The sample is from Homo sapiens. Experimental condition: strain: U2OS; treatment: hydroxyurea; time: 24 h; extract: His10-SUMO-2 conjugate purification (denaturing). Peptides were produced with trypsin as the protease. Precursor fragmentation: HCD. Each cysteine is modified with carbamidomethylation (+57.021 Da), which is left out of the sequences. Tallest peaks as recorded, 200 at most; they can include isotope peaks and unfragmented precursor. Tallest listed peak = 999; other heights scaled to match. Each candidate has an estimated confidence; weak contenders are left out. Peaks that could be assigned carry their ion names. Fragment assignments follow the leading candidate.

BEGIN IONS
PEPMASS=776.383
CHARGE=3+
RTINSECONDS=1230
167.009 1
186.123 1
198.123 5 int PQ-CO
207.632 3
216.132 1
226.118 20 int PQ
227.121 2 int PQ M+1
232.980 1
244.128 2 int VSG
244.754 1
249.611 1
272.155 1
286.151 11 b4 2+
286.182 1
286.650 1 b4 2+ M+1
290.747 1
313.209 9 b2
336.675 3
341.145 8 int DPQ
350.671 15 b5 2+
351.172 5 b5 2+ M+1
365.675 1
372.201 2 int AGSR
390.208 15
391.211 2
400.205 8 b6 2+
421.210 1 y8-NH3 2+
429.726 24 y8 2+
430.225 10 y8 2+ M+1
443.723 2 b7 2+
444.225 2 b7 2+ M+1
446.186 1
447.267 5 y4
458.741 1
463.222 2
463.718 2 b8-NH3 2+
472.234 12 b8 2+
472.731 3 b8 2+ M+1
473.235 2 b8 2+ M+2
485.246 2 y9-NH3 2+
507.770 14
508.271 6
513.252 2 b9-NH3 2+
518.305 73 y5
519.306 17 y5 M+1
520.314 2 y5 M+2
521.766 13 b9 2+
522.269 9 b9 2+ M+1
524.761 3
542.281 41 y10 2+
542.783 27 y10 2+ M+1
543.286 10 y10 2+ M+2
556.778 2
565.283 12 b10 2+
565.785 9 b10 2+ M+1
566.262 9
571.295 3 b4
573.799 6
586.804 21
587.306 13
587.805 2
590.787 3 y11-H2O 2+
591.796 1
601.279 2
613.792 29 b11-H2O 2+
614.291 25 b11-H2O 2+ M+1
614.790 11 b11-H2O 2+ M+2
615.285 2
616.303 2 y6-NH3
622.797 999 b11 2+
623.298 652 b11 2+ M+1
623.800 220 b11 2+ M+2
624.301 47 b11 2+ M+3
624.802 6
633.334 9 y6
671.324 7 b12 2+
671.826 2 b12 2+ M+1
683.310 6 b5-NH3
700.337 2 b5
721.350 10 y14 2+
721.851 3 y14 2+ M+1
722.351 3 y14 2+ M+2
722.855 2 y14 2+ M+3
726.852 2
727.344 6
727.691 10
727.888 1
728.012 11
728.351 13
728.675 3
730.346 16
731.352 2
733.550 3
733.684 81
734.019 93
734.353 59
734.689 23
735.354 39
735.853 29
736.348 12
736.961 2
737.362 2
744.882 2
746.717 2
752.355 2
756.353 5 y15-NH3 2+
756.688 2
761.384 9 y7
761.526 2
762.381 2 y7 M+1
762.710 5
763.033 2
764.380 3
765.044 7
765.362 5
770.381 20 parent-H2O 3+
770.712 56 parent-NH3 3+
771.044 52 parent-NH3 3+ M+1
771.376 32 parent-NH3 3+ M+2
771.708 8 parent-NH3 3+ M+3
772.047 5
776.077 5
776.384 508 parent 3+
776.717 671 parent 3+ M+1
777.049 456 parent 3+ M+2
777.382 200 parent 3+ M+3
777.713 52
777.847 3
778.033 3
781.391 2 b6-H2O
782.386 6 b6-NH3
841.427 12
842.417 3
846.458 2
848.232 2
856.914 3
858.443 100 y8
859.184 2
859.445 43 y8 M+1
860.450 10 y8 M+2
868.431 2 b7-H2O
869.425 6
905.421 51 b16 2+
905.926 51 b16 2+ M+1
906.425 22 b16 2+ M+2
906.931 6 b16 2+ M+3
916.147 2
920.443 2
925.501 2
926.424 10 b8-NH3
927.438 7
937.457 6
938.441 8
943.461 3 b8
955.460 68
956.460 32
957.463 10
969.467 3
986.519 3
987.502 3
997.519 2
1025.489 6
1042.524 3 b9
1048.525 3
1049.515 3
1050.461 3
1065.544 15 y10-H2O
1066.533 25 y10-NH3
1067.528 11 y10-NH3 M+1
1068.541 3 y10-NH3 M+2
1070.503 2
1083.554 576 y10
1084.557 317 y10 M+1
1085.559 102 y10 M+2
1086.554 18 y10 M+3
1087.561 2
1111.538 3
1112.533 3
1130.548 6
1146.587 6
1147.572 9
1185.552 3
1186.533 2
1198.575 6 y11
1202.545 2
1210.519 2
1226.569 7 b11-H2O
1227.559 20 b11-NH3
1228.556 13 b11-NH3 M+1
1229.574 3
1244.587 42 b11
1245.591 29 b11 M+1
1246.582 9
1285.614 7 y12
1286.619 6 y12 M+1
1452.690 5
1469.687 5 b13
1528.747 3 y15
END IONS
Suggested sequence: RREEEVSGVSDPQPQDAGSRK (prob. 90%)
Formula: C93H155N33O37
Intensity explained: 87%
Backbone bonds with an ion: 15 of 20
Source protein: E3 SUMO-protein ligase CBX4 (CBX4, O00257)
Location: 327-347
Residues whose order the peaks leave open: G18-K21